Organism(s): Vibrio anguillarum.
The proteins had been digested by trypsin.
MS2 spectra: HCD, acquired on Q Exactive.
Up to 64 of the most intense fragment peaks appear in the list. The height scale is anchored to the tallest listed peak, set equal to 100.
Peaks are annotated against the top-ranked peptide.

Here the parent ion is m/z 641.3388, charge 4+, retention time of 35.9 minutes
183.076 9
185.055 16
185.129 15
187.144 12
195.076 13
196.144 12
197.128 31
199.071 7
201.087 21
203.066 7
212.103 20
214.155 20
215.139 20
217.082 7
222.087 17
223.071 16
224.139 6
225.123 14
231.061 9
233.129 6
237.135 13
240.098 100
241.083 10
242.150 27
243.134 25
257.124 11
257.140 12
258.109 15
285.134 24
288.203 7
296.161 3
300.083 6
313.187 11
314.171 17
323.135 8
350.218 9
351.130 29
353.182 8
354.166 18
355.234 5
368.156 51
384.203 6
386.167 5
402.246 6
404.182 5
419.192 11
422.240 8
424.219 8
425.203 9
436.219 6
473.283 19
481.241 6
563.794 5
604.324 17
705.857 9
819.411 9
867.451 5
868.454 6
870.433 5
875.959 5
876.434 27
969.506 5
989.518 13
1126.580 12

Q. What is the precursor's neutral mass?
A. 2561.326 Da [(m/z − 1.00728) × 4].

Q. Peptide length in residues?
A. The peptide has 22 residues.

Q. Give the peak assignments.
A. 288.203 y2, 402.246 y3, 473.283 y4, 604.324 y5, 819.411 y7, 876.434 y8, 989.518 y9, 1126.580 y10, 563.794 y10^2, 705.857 y12^2, 875.959 y15^2, 258.109 b2, 386.167 b3, 867.451 y15-NH3^2, 240.098 b2-H2O, 241.083 b2-NH3, 368.156 b3-H2O, 481.241 b4-H2O, 296.161 int LEA-H2O, 313.187 int ALQ, 314.171 int LEA, 350.218 int LVH, 355.234 int LQL, 384.203 int VHF

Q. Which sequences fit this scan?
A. EQQLEALQLVHFHLGSQMANIR [very high]

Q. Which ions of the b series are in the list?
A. b2 and b3.

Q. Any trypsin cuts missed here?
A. No.

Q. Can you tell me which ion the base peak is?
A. The peak at m/z 240.098 belongs to b2-H2O, i.e. the first 2 residues (EQ), charge 1+ after loss of water.